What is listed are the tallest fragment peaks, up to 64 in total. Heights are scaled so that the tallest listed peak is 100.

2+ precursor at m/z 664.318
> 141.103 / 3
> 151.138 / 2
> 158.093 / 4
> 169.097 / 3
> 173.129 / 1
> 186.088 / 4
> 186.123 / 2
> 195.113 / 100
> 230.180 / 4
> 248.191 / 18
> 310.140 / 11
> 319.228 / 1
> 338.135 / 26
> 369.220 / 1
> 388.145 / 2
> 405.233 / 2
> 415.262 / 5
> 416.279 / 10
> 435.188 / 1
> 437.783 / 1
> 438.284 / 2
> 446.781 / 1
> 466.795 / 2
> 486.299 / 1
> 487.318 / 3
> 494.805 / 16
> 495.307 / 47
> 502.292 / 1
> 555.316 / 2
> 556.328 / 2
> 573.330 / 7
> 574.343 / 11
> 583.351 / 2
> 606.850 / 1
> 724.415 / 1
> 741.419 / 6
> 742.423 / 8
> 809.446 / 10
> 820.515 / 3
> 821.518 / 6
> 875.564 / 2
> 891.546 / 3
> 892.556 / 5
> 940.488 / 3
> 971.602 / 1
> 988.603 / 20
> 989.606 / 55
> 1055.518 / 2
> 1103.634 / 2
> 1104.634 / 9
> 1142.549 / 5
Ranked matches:
1. NASDMPETITSR[Label:13C(6)] | moderate, 80%
Neutral mass: 1326.621 Da
Fragment annotation:
y3	369.22
y5	583.35
y7	809.45
y7(2+)	405.23
y8	940.49
y9	1055.52
y10	1142.55
b2	186.09
b4	388.15
a2	158.09

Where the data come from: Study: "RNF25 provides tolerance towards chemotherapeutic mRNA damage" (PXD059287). Sampled organism(s): Homo sapiens. Conditions of this sample: strain: HAP1; material: cells; dose: 5 µM; time: 4 hours; extract: diGly (ubiquitin remnant) peptide enrichment. Proteins were subjected to digestion with trypsin. These are HCD spectra acquired on Q Exactive Plus.